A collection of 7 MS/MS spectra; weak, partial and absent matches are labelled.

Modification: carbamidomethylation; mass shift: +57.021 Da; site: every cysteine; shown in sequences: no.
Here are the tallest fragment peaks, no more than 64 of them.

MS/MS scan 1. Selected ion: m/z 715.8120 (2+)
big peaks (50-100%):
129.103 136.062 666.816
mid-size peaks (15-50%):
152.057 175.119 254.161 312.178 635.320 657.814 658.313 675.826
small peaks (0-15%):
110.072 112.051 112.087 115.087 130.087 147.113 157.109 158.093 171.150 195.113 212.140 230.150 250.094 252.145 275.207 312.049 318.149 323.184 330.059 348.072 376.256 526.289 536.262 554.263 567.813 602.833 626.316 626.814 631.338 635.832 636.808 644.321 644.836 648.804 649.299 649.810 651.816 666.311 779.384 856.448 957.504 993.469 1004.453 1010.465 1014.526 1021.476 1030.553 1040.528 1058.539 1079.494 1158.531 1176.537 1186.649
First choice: RPS[Phospho]SGSPGPSEHR, probability 0.95
Peak annotations:
175.119 y1
312.178 y2
779.384 y7
1010.465 y10
254.161 b2
157.109 y1-H2O
158.093 y1-NH3
1079.494 y11-H3PO4
1176.537 y12-H3PO4
323.184 b3-H3PO4
554.263 b6-H3PO4
1021.476 b11-H3PO4
1158.531 b12-H3PO4
110.072 immonium H
112.087 immonium R-NH3

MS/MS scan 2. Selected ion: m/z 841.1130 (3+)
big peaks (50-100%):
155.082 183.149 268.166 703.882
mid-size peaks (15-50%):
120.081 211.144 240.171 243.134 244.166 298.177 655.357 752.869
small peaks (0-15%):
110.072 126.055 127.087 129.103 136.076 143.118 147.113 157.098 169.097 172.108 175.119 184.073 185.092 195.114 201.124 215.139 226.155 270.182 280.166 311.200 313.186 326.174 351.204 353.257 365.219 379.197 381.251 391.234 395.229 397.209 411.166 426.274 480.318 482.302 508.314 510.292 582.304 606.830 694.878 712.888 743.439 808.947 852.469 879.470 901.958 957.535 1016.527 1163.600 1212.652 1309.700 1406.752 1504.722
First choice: LEPGIPISPLPPPVHSHASALS[Phospho]PK, probability 0.98
Peak annotations:
147.113 y1
244.166 y2
411.166 y3
1504.722 y14
752.869 y14++
243.134 b2
397.209 b4
510.292 b5
129.103 y1-H2O
226.155 y2-H2O
313.186 y3-H3PO4
157.098 y3-H3PO4++
426.274 y4-H3PO4
879.470 y9-H3PO4
1016.527 y10-H3PO4
1212.652 y12-H3PO4
606.830 y12-H3PO4++
1309.700 y13-H3PO4
655.357 y13-H3PO4++
1406.752 y14-H3PO4
703.882 y14-H3PO4++
808.947 y16-H3PO4++
852.469 y17-H3PO4++
957.535 y19-H3PO4++
379.197 b4-H2O
215.139 a2
268.166 internal PGI
280.166 internal PIS-H2O
298.177 internal PIS
365.219 internal PGIP
381.251 internal GIPI
391.234 internal PPPV
395.229 internal PISP
508.314 internal PISPL
110.072 immonium H

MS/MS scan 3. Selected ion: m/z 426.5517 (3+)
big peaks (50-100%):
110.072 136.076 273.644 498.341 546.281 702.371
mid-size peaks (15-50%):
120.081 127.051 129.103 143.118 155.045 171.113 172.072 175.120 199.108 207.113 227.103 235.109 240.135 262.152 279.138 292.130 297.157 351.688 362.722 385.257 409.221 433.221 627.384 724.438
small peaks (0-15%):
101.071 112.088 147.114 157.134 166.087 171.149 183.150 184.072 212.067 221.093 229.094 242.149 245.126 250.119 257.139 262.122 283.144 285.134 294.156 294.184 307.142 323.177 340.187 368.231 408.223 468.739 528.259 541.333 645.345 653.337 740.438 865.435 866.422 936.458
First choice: GNGLAYGVHFSR, probability 0.99
Peak annotations:
175.120 y1
262.152 y2
409.221 y3
546.281 y4
273.644 y4++
645.345 y5
323.177 y5++
702.371 y6
351.688 y6++
865.435 y7
433.221 y7++
468.739 y8++
172.072 b2
229.094 b3
245.126 y2-NH3
155.045 b2-NH3
212.067 b3-NH3
143.118 internal GL-CO
171.113 internal GL
207.113 internal AY-CO
221.093 internal YG
235.109 internal AY
242.149 internal GLA
257.139 internal HF-CO
285.134 internal HF
292.130 internal AYG
294.156 internal GVH
110.072 immonium H
112.088 immonium R-NH3
120.081 immonium F
136.076 immonium Y

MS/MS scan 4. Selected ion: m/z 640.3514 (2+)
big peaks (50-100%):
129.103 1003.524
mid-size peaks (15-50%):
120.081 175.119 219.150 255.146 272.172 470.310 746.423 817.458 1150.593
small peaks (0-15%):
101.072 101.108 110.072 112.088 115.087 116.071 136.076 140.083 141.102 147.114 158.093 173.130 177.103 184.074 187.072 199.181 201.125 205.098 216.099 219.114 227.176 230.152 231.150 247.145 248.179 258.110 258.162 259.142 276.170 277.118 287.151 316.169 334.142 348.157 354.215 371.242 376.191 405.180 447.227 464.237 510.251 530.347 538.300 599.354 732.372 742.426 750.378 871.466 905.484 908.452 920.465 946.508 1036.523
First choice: KFGEAFEVVPR picked at isotope +1, probability 0.90
Peak annotations:
175.119 y1
272.172 y2
371.242 y3
470.310 y4
599.354 y5
746.423 y6
817.458 y7
946.508 y8
1003.524 y9
1150.593 y10
276.170 b2
908.452 b8
158.093 y1-NH3
255.146 y2-NH3
354.215 y3-NH3
258.162 b2-H2O
259.142 b2-NH3
316.169 b3-NH3
101.108 a1
248.179 a2
177.103 internal FG-CO
187.072 internal GE
205.098 internal FG
219.114 internal AF
258.110 internal GEA
277.118 internal FE
334.142 internal FGE
348.157 internal EAF
376.191 internal FEV
405.180 internal FGEA
447.227 internal AFEV
112.088 immonium R-NH3
120.081 immonium F

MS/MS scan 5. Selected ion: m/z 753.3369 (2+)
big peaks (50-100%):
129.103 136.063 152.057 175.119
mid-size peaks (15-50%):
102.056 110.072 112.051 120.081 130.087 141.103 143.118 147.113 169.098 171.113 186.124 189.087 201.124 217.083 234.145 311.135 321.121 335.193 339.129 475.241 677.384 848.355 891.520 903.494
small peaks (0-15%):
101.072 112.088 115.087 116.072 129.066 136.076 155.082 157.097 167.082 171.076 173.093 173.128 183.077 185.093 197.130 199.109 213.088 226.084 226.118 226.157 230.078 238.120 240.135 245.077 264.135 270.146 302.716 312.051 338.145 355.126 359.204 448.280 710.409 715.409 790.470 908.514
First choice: EASS[Phospho]CTLTQLTSK, probability 0.55; else EAS[Phospho]SCTLTQLTSK, probability 0.35
Peak annotations, taking the likeliest candidate:
147.113 y1
234.145 y2
335.193 y3
448.280 y4
677.384 y6
790.470 y7
891.520 y8
129.103 y1-H2O
130.087 y1-NH3
183.077 b2-H2O
102.056 a1
173.093 a2
101.072 immonium Q

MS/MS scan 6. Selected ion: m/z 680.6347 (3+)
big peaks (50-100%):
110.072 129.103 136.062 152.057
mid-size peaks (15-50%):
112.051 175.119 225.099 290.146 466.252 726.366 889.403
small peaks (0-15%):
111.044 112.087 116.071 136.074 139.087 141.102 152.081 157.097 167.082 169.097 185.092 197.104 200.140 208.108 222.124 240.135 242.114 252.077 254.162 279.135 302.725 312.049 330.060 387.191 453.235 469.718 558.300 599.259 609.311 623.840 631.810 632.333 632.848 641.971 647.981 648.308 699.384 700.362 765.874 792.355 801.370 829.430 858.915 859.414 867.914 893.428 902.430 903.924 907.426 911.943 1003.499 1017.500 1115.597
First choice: VGSSEEGS[Phospho]PLKPSGAATDDR, probability 0.45; else VGS[Phospho]SEEGSPLKPSGAATDDR, probability 0.30; else VGSS[Phospho]EEGSPLKPSGAATDDR, probability 0.15
Peak annotations, taking the likeliest candidate:
175.119 y1
290.146 y2
792.355 y8
889.403 y9
1017.500 y10
157.097 b2
139.087 b2-H2O
129.103 a2
647.981 precursor-H3PO4+++
242.114 internal PSG
112.087 immonium R-NH3

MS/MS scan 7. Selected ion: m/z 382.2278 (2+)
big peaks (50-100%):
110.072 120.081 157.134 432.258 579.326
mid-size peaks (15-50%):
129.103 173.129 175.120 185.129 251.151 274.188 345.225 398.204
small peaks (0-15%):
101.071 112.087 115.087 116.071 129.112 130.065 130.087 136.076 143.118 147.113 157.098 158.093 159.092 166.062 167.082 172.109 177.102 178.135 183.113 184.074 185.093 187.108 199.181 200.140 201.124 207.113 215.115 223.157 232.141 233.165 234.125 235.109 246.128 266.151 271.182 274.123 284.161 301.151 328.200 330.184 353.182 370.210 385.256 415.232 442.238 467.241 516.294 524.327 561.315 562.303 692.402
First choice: ALFSLGR, probability 0.99
Peak annotations:
175.120 y1
232.141 y2
345.225 y3
432.258 y4
579.326 y5
185.129 b2
158.093 y1-NH3
215.115 y2-NH3
328.200 y3-NH3
415.232 y4-NH3
561.315 y5-H2O
562.303 y5-NH3
157.134 a2
173.129 internal SL-CO
183.113 internal SL-H2O
201.124 internal SL
207.113 internal FS-CO
235.109 internal FS
112.087 immonium R-NH3
120.081 immonium F

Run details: The sample analysed here came from Neurospora crassa. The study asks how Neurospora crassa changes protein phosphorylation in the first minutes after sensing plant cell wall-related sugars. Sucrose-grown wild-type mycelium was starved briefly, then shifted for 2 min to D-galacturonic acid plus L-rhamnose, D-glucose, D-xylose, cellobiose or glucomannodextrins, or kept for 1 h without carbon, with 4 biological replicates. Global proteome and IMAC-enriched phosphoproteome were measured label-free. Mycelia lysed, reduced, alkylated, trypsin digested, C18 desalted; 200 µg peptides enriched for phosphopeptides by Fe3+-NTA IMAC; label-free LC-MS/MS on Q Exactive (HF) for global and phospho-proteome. Protein cleavage by trypsin.